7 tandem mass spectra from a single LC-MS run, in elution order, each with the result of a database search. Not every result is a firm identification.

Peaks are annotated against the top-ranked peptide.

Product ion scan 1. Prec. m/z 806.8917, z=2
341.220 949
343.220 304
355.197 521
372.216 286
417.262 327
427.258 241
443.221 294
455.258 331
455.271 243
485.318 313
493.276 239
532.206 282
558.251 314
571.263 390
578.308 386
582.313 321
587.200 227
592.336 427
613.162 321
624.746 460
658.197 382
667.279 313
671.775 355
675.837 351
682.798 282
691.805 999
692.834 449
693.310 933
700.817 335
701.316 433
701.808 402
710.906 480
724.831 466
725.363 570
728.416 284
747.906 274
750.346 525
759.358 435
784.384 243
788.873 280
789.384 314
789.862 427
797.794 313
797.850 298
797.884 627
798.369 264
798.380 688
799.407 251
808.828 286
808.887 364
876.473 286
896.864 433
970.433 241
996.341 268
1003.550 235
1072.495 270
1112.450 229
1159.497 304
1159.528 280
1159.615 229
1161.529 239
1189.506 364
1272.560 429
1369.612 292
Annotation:
- 341.220: b3
- 355.197: y3-NH3
- 455.258: b4
- 485.318: y4
- 582.313: y5-NH3
- 691.805: y11-H2O 2+
- 700.817: y11 2+
- 701.316: y11 2+ M+1
- 750.346: y12 2+
- 797.884: precursor-H2O 2+
- 798.380: precursor-NH3 2+
- 970.433: y7
- 1272.560: y10
- 1369.612: b11
ID: LVQNSTY[Phospho]QNIQPK
Estimated confidence: 0.98
Mods: phosphorylation on Y7
Calculated monoisotopic mass: 1611.7658 Da
Order not fixed by the main ion series: S5-T6, Y7-N9, I10-Q11, P12-K13

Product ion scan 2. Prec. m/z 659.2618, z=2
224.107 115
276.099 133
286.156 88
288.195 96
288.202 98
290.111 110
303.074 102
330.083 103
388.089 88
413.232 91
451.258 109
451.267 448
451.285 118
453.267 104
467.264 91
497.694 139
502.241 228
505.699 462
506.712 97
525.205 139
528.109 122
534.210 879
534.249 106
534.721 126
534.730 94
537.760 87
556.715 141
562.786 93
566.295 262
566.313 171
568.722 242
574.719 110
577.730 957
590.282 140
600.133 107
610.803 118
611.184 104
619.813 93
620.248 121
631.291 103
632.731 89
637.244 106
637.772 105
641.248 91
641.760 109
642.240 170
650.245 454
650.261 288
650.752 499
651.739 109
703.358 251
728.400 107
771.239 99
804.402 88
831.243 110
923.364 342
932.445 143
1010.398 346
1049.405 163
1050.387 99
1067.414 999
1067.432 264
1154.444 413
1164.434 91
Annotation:
- 288.202: y2
- 290.111: b3-H2O
- 388.089: GSY[Phospho] internal
- 451.267: y3
- 505.699: y7 2+
- 525.205: y8-H2O 2+
- 534.210: y8 2+
- 566.295: y4
- 568.722: y9-H2O 2+
- 577.730: y9 2+
- 650.261: precursor-H2O 2+
- 650.752: precursor-NH3 2+
- 923.364: y6
- 1010.398: y7
- 1049.405: y8-H2O
- 1050.387: y8-NH3
- 1067.414: y8
- 1154.444: y9
ID: YSGSY[Phospho]NDYLR
Estimated confidence: 0.99
Mods: phosphorylation on Y5
Calculated monoisotopic mass: 1316.5074 Da
Order not fixed by the main ion series: Y5-N6, L9-R10

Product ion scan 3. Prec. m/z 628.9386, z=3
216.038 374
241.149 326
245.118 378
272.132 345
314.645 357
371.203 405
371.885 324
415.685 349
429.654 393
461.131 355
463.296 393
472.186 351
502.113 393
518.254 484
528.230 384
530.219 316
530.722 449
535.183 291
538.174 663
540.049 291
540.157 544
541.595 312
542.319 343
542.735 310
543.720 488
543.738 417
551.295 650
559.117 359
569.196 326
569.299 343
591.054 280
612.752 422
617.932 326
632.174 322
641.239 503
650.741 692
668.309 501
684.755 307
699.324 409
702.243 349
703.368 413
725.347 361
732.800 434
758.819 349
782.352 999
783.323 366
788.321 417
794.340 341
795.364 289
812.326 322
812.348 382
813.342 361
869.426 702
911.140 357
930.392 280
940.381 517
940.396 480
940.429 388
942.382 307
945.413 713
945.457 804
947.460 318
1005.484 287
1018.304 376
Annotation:
- 272.132: b2
- 371.203: b3
- 528.230: y8-H2O 2+
- 543.720: b8-NH3 2+
- 551.295: b5-H2O
- 569.299: b5
- 668.309: y5
- 782.352: y6
- 812.326: b6
- 940.396: b7
- 945.413: y7
ID: DRVPTY[Phospho]QYNMNFEK
Estimated confidence: 0.95
Other candidates: DRVPT[Phospho]YQYNMNFEK - 0.05
Mods: phosphorylation on Y6
Calculated monoisotopic mass: 1883.7914 Da
Order not fixed by the main ion series: D1-R2, P4-T5, M10-K14

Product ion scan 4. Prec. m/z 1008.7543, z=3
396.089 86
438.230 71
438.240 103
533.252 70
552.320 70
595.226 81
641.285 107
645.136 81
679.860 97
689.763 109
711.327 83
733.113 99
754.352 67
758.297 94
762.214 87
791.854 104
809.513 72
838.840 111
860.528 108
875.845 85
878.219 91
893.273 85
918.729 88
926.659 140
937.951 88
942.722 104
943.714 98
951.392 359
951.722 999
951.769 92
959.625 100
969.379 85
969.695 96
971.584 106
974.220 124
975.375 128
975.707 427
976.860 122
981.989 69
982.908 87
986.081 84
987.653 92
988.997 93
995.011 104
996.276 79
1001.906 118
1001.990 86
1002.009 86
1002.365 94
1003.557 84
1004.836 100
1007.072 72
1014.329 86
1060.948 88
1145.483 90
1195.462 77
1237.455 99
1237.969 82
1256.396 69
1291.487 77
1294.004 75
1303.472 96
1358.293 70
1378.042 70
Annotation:
- 438.230: b5
- 641.285: y5
- 758.297: y12 2+
- 1237.455: y20 2+
- 1294.004: y21 2+
- 1378.042: y23 2+
ID: TAPPALPTGY[Phospho]DSEEEEESRPM[Oxidation]SYDEK
Estimated confidence: 0.25
Other candidates: TAPPALPTGYDSEEEEESRPM[Oxidation]SY[Phospho]DEK - 0.15; TAPPALPTGYDSEEEEES[Phospho]RPM[Oxidation]SYDEK - 0.10; TAPPALPTGYDSEEEEESRPM[Oxidation]S[Phospho]YDEK - 0.05

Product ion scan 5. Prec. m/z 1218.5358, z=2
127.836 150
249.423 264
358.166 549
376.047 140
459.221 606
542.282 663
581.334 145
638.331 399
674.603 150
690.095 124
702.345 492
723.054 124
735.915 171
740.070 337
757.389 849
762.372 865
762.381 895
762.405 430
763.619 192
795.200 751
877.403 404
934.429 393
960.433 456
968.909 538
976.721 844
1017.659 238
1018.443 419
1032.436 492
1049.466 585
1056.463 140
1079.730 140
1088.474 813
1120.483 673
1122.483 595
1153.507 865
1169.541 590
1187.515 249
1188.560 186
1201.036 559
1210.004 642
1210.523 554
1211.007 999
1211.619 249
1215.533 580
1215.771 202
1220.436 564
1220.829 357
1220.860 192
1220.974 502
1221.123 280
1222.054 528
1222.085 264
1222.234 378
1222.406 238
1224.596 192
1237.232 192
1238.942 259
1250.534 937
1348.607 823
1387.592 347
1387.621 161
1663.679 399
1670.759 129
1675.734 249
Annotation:
- 358.166: b5
- 459.221: b6
- 762.381: y7
- 877.403: y8
- 934.429: y9
- 1032.436: y10-NH3
- 1049.466: y10
- 1088.474: b11
- 1120.483: y11
- 1169.541: precursor-H3PO4 2+
- 1187.515: b12
- 1210.004: precursor-NH3 2+
- 1348.607: y13
- 1387.621: b14
ID: GATGATTTIY[Phospho]AVEADGDPNAGFEK
Estimated confidence: 0.60
Other candidates: GATGATTT[Phospho]IYAVEADGDPNAGFEK - 0.20; GATGATT[Phospho]TIYAVEADGDPNAGFEK - 0.10

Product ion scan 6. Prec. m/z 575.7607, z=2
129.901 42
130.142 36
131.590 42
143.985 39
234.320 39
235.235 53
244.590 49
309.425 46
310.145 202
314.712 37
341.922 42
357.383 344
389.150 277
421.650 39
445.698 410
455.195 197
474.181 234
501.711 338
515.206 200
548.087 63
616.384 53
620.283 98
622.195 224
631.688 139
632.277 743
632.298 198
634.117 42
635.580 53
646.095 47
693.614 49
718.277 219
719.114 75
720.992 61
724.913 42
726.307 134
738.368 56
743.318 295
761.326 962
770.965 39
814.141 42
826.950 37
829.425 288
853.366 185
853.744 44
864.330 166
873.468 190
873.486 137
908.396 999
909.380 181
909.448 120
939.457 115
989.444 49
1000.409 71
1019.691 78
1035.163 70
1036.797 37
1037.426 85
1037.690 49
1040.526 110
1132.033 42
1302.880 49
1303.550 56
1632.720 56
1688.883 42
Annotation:
- 445.698: y6-H2O 2+
- 620.283: b5
- 632.277: y4
- 743.318: y5-H2O
- 761.326: y5
- 908.396: y6
- 1037.426: y7
ID: LEFETY[Phospho]LR
Estimated confidence: 0.98
Mods: phosphorylation on Y6
Calculated monoisotopic mass: 1149.5107 Da
Order not fixed by the main ion series: Y6-R8

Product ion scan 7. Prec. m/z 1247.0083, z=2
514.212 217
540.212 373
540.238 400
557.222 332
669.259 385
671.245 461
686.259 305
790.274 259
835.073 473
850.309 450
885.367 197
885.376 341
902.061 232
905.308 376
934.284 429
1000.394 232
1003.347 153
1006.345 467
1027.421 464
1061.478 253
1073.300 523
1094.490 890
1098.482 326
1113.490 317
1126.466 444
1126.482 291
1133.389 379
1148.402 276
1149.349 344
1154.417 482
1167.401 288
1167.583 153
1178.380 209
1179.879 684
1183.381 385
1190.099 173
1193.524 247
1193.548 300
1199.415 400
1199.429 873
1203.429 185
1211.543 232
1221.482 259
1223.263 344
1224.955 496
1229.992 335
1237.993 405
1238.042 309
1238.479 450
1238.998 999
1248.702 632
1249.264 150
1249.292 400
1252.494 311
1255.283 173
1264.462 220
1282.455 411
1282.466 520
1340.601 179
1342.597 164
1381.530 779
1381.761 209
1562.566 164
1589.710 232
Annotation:
- 514.212: PSEEA internal
- 557.222: b5
- 686.259: b6
- 790.274: y6
- 885.367: b8
- 905.308: y7
- 1006.345: y8
- 1094.490: b10-H2O
- 1193.548: b11-H2O
- 1211.543: b11
- 1237.993: precursor-H2O 2+
- 1238.479: precursor-NH3 2+
- 1264.462: y10-H2O
- 1282.466: y10
- 1340.601: b12
- 1381.530: y11
ID: ENPSEEAQNLVEFTDEEGY[Phospho]GR
Estimated confidence: 0.90
Mods: phosphorylation on Y19
Calculated monoisotopic mass: 2492.0017 Da
Order not fixed by the main ion series: E1-E5, A7-Q8, N9-L10, E16-R21

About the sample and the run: The sample comes from Homo sapiens. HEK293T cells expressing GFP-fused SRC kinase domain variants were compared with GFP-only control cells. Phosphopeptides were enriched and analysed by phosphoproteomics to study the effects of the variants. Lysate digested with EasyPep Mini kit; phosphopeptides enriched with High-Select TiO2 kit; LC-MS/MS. Recorded for this sample: strain: HEK293T; material: cell lysate; extract: TiO2 phosphopeptide enrichment. Proteins were proteolysed with trypsin.